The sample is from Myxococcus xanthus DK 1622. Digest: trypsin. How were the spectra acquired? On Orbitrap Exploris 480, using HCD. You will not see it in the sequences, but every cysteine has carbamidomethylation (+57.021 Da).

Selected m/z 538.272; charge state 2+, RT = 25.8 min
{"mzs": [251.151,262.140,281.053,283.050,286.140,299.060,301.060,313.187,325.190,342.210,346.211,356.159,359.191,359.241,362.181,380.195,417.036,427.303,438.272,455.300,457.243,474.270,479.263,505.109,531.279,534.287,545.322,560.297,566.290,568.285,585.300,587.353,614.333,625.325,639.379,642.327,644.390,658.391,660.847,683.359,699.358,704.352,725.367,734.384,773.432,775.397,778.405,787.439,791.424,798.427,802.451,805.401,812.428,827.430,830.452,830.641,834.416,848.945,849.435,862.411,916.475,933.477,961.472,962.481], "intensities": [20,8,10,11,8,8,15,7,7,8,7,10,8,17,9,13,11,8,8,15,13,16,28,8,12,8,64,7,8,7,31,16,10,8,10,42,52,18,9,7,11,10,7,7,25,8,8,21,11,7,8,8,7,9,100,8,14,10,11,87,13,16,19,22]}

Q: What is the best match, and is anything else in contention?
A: GGMGEVWLAR - 99%

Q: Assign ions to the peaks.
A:
ion	m/z
y7	830.45
y4	545.32
y5	644.39
y6	773.43
y3	359.24
internal-GEV	286.14